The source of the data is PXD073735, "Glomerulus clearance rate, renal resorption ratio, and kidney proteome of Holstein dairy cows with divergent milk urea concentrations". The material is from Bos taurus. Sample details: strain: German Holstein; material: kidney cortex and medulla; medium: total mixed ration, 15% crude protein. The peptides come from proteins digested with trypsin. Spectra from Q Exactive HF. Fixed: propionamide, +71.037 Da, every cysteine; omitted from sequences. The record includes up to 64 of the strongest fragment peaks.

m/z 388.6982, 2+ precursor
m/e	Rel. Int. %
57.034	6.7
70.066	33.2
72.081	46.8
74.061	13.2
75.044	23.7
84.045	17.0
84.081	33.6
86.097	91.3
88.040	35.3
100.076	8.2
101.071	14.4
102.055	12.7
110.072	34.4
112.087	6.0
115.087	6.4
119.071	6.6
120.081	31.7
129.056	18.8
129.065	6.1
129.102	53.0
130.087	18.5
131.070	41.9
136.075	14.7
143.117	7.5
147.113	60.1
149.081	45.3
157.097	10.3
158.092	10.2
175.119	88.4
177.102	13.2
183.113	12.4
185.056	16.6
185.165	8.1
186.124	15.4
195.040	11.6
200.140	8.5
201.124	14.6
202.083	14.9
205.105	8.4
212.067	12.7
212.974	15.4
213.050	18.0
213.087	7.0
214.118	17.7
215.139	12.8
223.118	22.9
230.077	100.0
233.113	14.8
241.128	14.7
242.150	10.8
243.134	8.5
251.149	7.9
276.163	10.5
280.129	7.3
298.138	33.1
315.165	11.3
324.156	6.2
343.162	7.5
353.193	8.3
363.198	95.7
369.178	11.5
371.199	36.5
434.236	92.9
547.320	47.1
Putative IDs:
1. DNLASTR	almost certain, 98%
Modified residues: none | Chemical formula: C30H53N11O13 | Monoisotopic mass: 775.3824 Da | Bond coverage: 4 of 6 | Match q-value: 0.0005 | From protein: Vacuolar protein sorting-associated protein 53 homolog (VPS53, E1BJW7) | Taxon: Bos taurus
Peak identities: 74.061 immonium T | 86.097 immonium L/I | 88.040 a1 | 112.087 immonium R-17 | 158.092 y1-17 | 175.119 y1 | 202.083 a2 | 212.067 b2-18 | 213.050 b2-17 | 230.077 b2 | 315.165 a3 | 343.162 b3 | 363.198 y3 | 434.236 y4 | 547.320 y5